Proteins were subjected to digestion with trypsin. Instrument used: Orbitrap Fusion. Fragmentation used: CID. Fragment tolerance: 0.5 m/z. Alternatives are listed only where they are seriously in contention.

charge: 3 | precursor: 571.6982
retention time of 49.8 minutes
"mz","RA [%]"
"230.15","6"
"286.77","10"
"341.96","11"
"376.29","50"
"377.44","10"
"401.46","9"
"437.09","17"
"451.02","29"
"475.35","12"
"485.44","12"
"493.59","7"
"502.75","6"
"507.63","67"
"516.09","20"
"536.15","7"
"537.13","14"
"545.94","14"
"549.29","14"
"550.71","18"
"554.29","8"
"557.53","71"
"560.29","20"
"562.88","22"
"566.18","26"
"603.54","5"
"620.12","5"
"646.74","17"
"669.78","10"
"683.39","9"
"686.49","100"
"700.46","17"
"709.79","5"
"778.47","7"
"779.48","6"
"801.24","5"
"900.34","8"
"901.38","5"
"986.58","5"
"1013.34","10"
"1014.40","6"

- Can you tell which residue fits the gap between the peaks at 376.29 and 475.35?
  The step is 99.06; valine (V) has residue mass 99.07 and matches it.

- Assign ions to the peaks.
  286.77 → y3(2+)
376.29 → y1
377.44 → y1 M+1
401.46 → b6(2+)
451.02 → b7(2+)
475.35 → y2
485.44 → b2
507.63 → b8(2+)
536.15 → y8(2+)
620.12 → b10(2+)
669.78 → b11(2+)
683.39 → y4-NH3
686.49 → a5
700.46 → y4

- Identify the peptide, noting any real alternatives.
  1) (tmt)-RVGTASVLQPVK(tmt) - very strong, 99%